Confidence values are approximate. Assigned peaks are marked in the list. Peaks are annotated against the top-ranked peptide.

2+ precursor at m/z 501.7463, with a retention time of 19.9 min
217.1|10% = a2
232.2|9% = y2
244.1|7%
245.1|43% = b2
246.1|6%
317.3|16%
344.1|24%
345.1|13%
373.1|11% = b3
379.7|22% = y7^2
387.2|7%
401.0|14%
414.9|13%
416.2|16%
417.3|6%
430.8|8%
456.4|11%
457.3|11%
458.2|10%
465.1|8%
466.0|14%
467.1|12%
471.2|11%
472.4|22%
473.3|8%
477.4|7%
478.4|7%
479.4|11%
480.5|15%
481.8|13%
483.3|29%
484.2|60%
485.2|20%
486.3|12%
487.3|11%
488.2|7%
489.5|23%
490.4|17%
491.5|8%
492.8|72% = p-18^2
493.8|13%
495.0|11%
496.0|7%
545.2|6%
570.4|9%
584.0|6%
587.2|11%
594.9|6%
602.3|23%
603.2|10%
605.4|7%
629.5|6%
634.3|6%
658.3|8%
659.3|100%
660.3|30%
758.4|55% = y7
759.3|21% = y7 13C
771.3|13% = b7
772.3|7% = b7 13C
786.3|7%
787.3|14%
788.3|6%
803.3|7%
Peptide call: [+42.0106]-MAQVMAPGR (prob. 0.55)
Precursor neutral mass: 1001.478 Da

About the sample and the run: Origin (species): Mus musculus. Sample details: material: pulmonary artery smooth muscle cells; genotype: BMPR2 mutant, PERK conditional knockout; treatment: hypoxia. Proteolysis: trypsin. Tandem mass spectra were obtained on Orbitrap Fusion ETD. The fragment scans are low resolution (about ±0.5 m/z).